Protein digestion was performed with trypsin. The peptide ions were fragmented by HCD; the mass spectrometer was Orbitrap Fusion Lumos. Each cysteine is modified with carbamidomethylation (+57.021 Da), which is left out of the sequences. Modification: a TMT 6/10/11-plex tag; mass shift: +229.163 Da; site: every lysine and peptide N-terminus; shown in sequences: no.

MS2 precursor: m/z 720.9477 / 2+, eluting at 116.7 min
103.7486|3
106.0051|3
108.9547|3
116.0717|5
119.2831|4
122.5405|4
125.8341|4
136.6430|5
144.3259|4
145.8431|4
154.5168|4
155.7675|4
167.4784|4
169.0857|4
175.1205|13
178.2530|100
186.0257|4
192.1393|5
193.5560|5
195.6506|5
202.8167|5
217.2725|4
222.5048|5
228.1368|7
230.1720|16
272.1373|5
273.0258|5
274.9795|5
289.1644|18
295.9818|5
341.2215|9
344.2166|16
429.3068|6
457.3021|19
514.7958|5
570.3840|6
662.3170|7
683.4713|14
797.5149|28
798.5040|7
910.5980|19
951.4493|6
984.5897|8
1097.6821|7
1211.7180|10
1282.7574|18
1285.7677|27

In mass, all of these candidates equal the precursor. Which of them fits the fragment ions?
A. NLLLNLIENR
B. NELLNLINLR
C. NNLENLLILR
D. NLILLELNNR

Which one? A, NLLLNLIENR. b and y ion matches: 10 for A, 3 for B, 3 for C and 8 for D.

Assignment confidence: 99%
Explained peaks: 175.12 is y1, 289.16 is y2, 984.59 is y8, 1097.68 is y9, 344.22 is b1, 457.30 is b2, 570.38 is b3, 683.47 is b4, 797.51 is b5, 910.60 is b6, 272.14 is y2-NH3, 429.31 is a2, 341.22 is internal LLN, 230.17 is whole tag